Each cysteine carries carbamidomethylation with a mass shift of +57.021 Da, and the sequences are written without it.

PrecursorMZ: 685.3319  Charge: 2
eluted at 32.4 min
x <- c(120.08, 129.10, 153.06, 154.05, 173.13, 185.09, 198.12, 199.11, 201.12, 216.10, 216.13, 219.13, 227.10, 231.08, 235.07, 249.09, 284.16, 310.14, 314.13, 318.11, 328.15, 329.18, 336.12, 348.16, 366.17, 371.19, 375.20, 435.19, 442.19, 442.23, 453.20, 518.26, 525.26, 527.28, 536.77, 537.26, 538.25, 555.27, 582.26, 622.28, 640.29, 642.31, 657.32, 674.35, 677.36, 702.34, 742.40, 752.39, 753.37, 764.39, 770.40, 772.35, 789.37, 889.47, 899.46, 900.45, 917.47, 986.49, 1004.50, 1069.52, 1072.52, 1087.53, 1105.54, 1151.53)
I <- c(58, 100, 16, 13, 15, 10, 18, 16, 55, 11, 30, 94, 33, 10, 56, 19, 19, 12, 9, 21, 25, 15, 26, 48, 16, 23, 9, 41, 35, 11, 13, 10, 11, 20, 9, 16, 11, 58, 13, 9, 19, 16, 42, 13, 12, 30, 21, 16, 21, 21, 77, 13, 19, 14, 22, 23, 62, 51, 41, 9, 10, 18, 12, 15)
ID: KSPETNLFSM[Oxidation]TV
Confidence in the match: secure
Alternative assignments: -
Chemical formula: C59H96N14O21S
Calculated mass: 1368.6595 Da
Error: -7.5 ppm
Share of listed intensity explained: 76%
Residues whose order the peaks leave open: K1-S2, P3-E4, T5-N6, T11-V12
Peak assignments:
120.08	immonium F
185.09	int. SP
198.12	b2-18
199.11	b2-17
201.12	y2-18
216.10	int. TN
216.13	b2
219.13	y2
227.10	int. PE
231.08	int. M[Oxidation]T-18
235.07	int. SM[Oxidation]
249.09	int. M[Oxidation]T
310.14	int. PET-18
314.13	int. SPE
318.11	int. SM[Oxidation]T-18
328.15	int. PET
329.18	int. TNL
336.12	int. SM[Oxidation]T
348.16	y3-18
366.17	y3
375.20	int. NLF
435.19	y4-18
442.19	int. PETN
442.23	b4
453.20	y4
525.26	b5-18
555.27	int. PETNL
582.26	y5-18
640.29	b6-17
657.32	b6
702.34	int. PETNLF
742.40	a7
752.39	b7-18
753.37	b7-17
770.40	b7
889.47	a8
899.46	b8-18
900.45	b8-17
917.47	b8
986.49	b9-18
1004.50	b9
1087.53	b10-64
1151.53	b10

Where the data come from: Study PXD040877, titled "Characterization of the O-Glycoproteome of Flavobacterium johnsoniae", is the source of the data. The biological material was derived from Flavobacterium johnsoniae UW101. The sample: strain: UW101; material: soluble fraction; extract: SDS-PAGE gel bands, trypsin digest. Enzyme used for proteolysis: trypsin. Tandem mass spectra were obtained on Orbitrap Fusion Lumos.